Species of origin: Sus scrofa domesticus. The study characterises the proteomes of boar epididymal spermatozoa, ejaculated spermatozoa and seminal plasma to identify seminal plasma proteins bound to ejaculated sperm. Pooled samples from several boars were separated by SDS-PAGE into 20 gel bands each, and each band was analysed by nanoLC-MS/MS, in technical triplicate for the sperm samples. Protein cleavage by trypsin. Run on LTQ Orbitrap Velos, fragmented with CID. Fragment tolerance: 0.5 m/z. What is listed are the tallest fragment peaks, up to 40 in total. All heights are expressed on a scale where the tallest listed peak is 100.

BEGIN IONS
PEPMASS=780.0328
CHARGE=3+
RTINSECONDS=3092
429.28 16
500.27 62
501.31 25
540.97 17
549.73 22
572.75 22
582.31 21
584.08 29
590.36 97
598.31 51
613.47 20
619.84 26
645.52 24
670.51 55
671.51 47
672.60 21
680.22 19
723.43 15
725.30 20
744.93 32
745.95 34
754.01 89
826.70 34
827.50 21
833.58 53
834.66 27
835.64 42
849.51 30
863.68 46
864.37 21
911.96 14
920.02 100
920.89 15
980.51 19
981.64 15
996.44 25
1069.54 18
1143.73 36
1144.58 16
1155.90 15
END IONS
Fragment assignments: 500.27 (y5), 501.31 (y5 iso1), 572.75 (y10²⁺), 590.36 (b5), 598.31 (b11²⁺), 613.47 (y6), 670.51 (y7), 680.22 (b12²⁺), 833.58 (y8), 834.66 (y8 iso1), 863.68 (b15²⁺), 920.02 (b16²⁺), 980.51 (y9), 1143.73 (y10), 1144.58 (y10 iso1)
Rank 1: DSH(+15.99)HPASSFNVYFYGIPQGAK
Assignment confidence: long shot
Other candidates: DSHH(+15.99)PASSFNVYFYGIPQGAK, long shot; DSHHP(+15.99)ASSFNVYFYGIPQGAK, long shot
Observed mass: 2337.077 Da